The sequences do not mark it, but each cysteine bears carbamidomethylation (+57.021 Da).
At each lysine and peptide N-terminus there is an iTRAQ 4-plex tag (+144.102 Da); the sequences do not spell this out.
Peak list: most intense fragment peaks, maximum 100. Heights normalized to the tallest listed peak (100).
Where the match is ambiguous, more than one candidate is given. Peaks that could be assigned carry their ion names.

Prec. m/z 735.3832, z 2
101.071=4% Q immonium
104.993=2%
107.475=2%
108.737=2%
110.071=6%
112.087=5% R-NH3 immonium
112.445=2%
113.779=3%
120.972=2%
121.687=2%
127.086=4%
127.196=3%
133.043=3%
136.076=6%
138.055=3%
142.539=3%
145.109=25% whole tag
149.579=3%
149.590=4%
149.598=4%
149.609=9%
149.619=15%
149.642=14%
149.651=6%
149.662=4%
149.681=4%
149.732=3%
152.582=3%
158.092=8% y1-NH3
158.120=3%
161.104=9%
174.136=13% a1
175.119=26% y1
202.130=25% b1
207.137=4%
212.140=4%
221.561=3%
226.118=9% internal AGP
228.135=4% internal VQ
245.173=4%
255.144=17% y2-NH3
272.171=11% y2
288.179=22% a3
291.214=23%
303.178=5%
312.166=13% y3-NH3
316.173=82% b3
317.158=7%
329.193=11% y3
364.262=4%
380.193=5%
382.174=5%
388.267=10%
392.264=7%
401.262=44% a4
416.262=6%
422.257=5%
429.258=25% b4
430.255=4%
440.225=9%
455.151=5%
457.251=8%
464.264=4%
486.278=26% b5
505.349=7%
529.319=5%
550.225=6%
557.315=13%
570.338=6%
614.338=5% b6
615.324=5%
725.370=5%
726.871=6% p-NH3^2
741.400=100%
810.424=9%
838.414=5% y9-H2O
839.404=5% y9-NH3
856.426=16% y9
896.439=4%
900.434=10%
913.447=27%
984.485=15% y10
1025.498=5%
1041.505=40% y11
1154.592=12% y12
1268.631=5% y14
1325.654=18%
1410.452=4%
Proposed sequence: GGGLGQGVQGDAGPR
P(correct): 80%
Not ruled out: GGGLGQGVQDGAGPR (prob. 15%)
Two adjacent residues could be the other way round.
Observed mass: 1468.752 Da

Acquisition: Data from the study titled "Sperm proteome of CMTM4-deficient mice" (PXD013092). Sample from Mus musculus. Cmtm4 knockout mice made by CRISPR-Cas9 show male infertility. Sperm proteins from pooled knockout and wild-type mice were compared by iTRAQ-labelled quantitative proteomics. Recorded for this sample: material: sperm; itraq mix: Cmtm4 knockout and wild type. The peptides come from proteins digested with trypsin. Data were collected on Q Exactive.